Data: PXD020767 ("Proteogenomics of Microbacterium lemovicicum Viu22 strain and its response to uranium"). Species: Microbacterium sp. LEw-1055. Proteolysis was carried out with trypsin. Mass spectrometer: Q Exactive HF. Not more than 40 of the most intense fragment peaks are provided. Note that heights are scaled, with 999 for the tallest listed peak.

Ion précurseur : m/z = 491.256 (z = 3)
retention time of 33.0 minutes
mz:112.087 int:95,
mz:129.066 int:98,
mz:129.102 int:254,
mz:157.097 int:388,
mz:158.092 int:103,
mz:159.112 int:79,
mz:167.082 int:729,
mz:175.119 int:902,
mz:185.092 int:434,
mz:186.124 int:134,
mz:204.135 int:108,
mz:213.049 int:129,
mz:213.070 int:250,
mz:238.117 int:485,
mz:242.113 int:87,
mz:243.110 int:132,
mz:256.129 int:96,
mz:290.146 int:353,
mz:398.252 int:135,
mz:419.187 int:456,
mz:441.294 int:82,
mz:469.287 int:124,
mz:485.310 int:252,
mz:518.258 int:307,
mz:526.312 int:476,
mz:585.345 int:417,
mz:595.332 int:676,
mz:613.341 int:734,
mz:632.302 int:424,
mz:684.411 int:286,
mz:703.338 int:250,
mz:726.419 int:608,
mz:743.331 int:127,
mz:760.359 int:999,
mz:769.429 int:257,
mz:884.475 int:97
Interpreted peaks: Imm-R-NH3 = 112.087; int. GA = 129.066; int. VG-CO = 129.102; int. VG = 157.097; y1-NH3 = 158.092; y1 = 175.119; int. GAN = 243.110; y2 = 290.146; b4 = 398.252; y3 = 419.187; a5 = 441.294; b5 = 469.287; y4 = 518.258; b6 = 526.312; a7 = 585.345; b7-H2O = 595.332; b7 = 613.341; y5 = 632.302; y6 = 703.338; y7-NH3 = 743.331; y7 = 760.359; b9 = 769.429
Top hit: RAIGAGSVGANVEDR (0.90)
Modifications: none
Calculated mass: 1470.7539 Da
Bonds covered: 11 of 14
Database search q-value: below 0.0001
Neutral mass: 1470.746 Da
Order not shown by the fragments: R1-G4